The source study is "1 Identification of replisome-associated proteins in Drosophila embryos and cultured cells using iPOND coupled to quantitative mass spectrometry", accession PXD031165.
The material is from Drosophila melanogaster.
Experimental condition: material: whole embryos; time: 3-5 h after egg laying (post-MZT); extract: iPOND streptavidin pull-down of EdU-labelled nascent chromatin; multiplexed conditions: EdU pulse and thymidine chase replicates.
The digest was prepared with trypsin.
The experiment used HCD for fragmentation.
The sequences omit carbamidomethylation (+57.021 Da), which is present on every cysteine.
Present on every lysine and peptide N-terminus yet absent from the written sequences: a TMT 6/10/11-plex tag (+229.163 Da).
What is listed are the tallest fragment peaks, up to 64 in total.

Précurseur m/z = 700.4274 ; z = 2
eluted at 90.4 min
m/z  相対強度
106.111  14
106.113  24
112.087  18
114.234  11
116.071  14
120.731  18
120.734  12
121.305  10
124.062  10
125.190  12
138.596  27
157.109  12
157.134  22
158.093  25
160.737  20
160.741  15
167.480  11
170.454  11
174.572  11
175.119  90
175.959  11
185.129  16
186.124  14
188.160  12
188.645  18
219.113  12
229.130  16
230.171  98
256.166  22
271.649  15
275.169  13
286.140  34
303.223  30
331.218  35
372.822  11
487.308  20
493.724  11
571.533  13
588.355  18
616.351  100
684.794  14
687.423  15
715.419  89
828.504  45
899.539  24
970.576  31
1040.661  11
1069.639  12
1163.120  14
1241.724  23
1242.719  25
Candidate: TVGEVLAAALAR [99%]
Mods: only the fixed ones; Molecular formula: C59[13C]4H111N16[15N]O18; Calculated monoisotopic mass: 1398.8398 Da; Precursor error: +0.4 ppm; Matched intensity: 64%; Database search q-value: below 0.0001; Precursor neutral mass: 1398.840 Da
Peak labels: {"b4": 616.351, "tag ion": 230.171, "y1": 175.119, "b5": 715.419, "b6": 828.504, "b1": 331.218, "int(VGE)": 286.140, "b8": 970.576, "a1": 303.223, "y1-17": 158.093, "b7": 899.539, "int(LA-28)": 157.134, "int(LAA)": 256.166, "b3": 487.308, "a4": 588.355, "imm R-17": 112.087, "y2-17": 229.130, "int(LA)": 185.129, "a5": 687.423, "y1-18": 157.109, "y11": 1069.639}